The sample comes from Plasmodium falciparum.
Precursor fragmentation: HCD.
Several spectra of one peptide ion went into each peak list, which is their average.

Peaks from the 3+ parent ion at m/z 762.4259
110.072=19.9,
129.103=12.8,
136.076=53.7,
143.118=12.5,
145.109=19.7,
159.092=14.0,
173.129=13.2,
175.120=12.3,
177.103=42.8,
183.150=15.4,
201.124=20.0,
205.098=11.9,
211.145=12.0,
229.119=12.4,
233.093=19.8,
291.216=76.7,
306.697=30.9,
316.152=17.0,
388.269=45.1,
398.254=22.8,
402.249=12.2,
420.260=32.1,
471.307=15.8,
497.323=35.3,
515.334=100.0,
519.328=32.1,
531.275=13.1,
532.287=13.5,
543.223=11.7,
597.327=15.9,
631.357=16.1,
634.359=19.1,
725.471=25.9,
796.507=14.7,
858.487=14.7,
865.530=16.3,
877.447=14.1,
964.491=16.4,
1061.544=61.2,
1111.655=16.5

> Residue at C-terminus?
It is lysine (K).

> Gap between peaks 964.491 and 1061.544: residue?
The spacing comes out at 97.053. That corresponds to proline (P), residue mass 97.053.

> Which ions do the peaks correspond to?
cleaved tag (145.109), imm. W (159.092), int(TV-CO) (173.129), int(PI-CO) (183.150), int(TV) (201.124), int(PI) (211.145), int(ID) (229.119), y1 (291.216), int(SID) (316.152), a3 (388.269), b3-H2O (398.254), y2-H2O (402.249), y2 (420.260), b4-H2O (497.323), b4 (515.334), y3 (519.328), y8++ (531.275), int(PSGWD) (543.223), int(PIASID) (597.327), y4 (634.359), b6 (725.471), b7 (796.507), b8-H2O (865.530), y7 (964.491), y8 (1061.544), b10 (1111.655)

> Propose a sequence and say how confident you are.
- [iTRAQ4plex]-GLTVPIASIDIPSGWDVEK[iTRAQ4plex] (very strong, 99%)

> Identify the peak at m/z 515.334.
That peak, m/z 515.334, is b4: the first 4 residues (GLTV), charge 1+.

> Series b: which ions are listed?
b4, b6, b7 and b10.